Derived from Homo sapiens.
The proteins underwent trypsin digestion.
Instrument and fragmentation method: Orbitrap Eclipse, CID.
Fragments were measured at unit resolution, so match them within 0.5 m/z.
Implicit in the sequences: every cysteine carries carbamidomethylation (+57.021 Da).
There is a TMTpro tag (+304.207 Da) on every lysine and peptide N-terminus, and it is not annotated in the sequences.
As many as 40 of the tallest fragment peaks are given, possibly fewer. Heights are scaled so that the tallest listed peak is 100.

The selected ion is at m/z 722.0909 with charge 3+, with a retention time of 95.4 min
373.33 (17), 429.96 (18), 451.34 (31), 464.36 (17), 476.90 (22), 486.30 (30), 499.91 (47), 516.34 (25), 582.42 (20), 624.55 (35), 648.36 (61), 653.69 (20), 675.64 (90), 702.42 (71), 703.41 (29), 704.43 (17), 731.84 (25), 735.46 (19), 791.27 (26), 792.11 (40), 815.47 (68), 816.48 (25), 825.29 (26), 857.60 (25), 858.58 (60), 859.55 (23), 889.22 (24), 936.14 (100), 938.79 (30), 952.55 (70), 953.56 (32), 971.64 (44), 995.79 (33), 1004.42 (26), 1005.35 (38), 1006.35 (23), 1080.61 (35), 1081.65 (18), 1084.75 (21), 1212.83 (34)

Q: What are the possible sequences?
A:
1. ETLPLLLQHLWQVNR, 0.99

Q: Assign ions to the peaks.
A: b(4)++ = 373.33, b(5)++ = 429.96, y(7)++ = 476.90, y(4)+ = 516.34, b(3)+ = 648.36, b(9)++ = 675.64, y(5)+ = 702.42, y(5)+ 13C = 703.41, b(10)++ = 731.84, y(6)+ = 815.47, y(6)+ 13C = 816.48, b(11)++ = 825.29, b(5)+ = 858.58, b(5)+ 13C = 859.55, b(12)++ = 889.22, b(13)++ = 938.79, y(7)+ = 952.55, y(7)+ 13C = 953.56, b(6)+ = 971.64, b(14)++ = 995.79, y(8)+ = 1080.61, y(8)+ 13C = 1081.65, b(7)+ = 1084.75, b(8)+ = 1212.83

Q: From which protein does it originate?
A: MMS19 nucleotide excision repair protein homolog (MMS19, Q96T76), residues 571 to 585.

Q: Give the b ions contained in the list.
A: b3, b4, b5, b6, b7, b8, b9, b10, b11, b12, b13 and b14.